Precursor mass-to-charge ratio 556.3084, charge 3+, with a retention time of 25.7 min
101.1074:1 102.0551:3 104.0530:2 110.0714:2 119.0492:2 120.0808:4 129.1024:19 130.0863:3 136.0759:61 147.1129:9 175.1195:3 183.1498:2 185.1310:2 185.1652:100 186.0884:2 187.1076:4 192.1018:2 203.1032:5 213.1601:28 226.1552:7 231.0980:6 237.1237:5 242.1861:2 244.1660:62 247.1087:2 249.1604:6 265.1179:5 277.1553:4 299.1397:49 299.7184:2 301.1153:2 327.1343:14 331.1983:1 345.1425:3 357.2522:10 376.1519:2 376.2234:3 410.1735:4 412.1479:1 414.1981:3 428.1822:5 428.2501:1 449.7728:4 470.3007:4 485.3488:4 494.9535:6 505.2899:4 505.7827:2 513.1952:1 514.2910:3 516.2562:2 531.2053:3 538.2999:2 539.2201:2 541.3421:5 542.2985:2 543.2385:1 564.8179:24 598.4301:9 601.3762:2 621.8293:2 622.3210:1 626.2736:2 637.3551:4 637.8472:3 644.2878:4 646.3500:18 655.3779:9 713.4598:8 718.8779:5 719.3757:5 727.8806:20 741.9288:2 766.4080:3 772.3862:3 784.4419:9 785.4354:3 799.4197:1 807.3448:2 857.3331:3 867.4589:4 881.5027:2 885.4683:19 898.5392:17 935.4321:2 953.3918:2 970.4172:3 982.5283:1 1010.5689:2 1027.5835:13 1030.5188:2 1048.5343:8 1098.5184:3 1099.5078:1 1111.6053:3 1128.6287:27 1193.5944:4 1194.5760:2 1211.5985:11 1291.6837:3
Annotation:
147.1129: y1
244.1660: y2
357.2522: y3
485.3488: y4
598.4301: y5
299.7184: y5 2+
713.4598: y6
898.5392: y8
449.7728: y8 2+
1027.5835: y9
514.2910: y9 2+
1128.6287: y10
564.8179: y10 2+
1291.6837: y11
646.3500: y11 2+
727.8806: y12 2+
213.1601: b2
376.2234: b3
129.1024: y1-H2O
130.0863: y1-NH3
226.1552: y2-H2O
881.5027: y8-NH3
505.2899: y9-H2O 2+
505.7827: y9-NH3 2+
1111.6053: y10-NH3
718.8779: y12-H2O 2+
719.3757: y12-NH3 2+
622.3210: b5-H2O
185.1652: a2
186.0884: NA internal
203.1032: TE-CO internal
231.0980: TE internal
237.1237: YT-CO internal
242.1861: LK internal
247.1087: YT-H2O internal
249.1604: IY-CO internal
265.1179: YT internal
277.1553: IY internal
299.1397: YY-CO internal
301.1153: NAD internal
327.1343: YY internal
345.1425: TEN internal
410.1735: YYT-H2O internal
414.1981: NADL internal
428.1822: YYT internal
428.2501: ADLK internal
470.3007: DLKI internal
101.1074: imm(K)
102.0551: imm(E)
136.0759: imm(Y)
Potential peptides: {"VIYYTENADLKIPK": "near certain, 99%"}
Mods: none
Formula: C78H123N17O23
Calculated monoisotopic mass: 1665.8978 Da
Cleavages seen: 11 of 13
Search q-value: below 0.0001
Protein: ABC transporter ATP binding protein family member (MMP0167, Q6M0V1)
Protein positions: 255-268
Precursor neutral mass: 1665.903 Da
Order taken from the database: V1-I2, N7-A8

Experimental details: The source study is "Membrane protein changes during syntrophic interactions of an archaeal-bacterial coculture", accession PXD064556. Species in the dataset: Nitratidesulfovibrio vulgaris str. Hildenborough and Methanococcus maripaludis S2. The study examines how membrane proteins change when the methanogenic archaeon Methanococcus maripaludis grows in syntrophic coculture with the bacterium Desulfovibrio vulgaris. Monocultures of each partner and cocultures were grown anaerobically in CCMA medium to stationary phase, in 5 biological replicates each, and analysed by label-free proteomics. Experimental condition: treatment: monoculture; material: whole cells; medium: CCMA medium, anaerobic, 37 °C; time: stationary phase. Digestion: trypsin. The spectra come from Orbitrap Exploris 480, and fragmentation was by HCD.